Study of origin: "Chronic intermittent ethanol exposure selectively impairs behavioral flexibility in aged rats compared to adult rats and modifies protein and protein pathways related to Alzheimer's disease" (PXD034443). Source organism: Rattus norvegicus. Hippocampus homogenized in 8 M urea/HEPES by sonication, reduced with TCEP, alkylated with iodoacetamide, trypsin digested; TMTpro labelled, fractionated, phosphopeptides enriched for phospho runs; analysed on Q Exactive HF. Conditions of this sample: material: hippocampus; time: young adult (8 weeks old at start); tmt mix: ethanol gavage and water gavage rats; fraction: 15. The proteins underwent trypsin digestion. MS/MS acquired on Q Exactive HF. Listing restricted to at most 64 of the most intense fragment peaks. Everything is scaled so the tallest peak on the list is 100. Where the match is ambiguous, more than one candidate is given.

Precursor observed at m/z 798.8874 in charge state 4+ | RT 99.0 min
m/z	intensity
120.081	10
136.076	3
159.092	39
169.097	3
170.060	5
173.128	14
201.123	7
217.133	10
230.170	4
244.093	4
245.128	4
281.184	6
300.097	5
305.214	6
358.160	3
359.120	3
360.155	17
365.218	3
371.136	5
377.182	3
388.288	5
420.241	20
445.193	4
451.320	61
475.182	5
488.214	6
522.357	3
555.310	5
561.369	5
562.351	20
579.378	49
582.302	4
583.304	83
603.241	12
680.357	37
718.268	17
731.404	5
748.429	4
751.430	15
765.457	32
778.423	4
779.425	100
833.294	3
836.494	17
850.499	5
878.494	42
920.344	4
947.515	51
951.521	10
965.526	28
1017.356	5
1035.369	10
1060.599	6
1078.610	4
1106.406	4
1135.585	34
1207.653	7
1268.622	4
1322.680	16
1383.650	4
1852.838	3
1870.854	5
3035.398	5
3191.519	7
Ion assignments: 451.32 (y1 +K(+304.21)), 579.38 (y2 +Q), 765.46 (y3 +W), 836.49 (y4 +A), 951.52 (y5 +D), 1268.62 (y7 +DW(+15.99)), 1383.65 (y8 +D), 1870.85 (y12), 420.24 (b1 +(+304.21)-D), 583.30 (b2 +Y), 680.36 (b3 +P), 779.43 (b4 +V), 878.49 (b5 +V), 965.53 (b6 +S), 1078.61 (b7 +I), 1207.65 (b8 +E), 1322.68 (b9 +D), 561.37 (y2-H2O), 562.35 (y2-NH3), 748.43 (y3-NH3), 1135.59 (y6-H2O), 1852.84 (y12-H2O), 947.52 (b6-H2O), 1060.60 (b7-H2O), 555.31 (a2), 751.43 (a4), 850.50 (a5), 173.13 (internal SI-CO), 201.12 (internal SI), 217.13 (internal PF-CO), 244.09 (internal DQ), 245.13 (internal PF), 358.16 (internal IED), 359.12 (internal DQD), 360.16 (internal DPF), 445.19 (internal SIED), 475.18 (internal DPFD), 488.21 (internal PFDQ), 603.24 (internal PFDQD), 718.27 (internal PFDQDD), 120.08 (imm F), 136.08 (imm Y), 159.09 (imm W), 305.21 (whole tag)
Putative IDs:
#1 (+304.21)-DYPVVSIEDPFDQDDW(+15.99)DAWQK(+304.21), probability 0.75
Neutral mass: 3191.520 Da